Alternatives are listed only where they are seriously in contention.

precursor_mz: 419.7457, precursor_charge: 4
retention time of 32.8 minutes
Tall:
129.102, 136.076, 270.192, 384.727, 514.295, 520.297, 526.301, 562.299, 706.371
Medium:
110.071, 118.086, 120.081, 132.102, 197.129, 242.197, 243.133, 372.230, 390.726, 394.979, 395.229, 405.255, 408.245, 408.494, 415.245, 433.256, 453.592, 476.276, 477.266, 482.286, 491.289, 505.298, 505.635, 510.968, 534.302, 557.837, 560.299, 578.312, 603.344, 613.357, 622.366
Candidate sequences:
  RIYELRNKERISV (0.99)
Elemental formula: C73H126N24O21
Calculated mass: 1674.9529 Da
Intensity explained: 39%
Taxon: Homo sapiens
Order taken from the database: R1-I2, L5-K8, E9-R10
Fragment ions: 118.086 (y1) | 136.076 (Imm-Y) | 242.197 (a2) | 270.192 (b2) | 372.230 (y9+++) | 405.255 (a3) | 415.245 (y10+++) | 433.256 (b3) | 453.592 (b10+++) | 491.289 (b11+++) | 520.297 (b12+++) | 534.302 (a4) | 557.837 (y9++) | 562.299 (b4) | 603.344 (y5) | 613.357 (y10-H2O++) | 622.366 (y10++)

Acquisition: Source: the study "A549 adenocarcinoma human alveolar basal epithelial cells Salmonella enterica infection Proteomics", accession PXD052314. The study covers Escherichia coli and Homo sapiens. Recorded for this sample: strain: A549; material: cells. Which protease was used? None; the peptides were measured undigested. Instrument and fragmentation method: Orbitrap Exploris 480, HCD.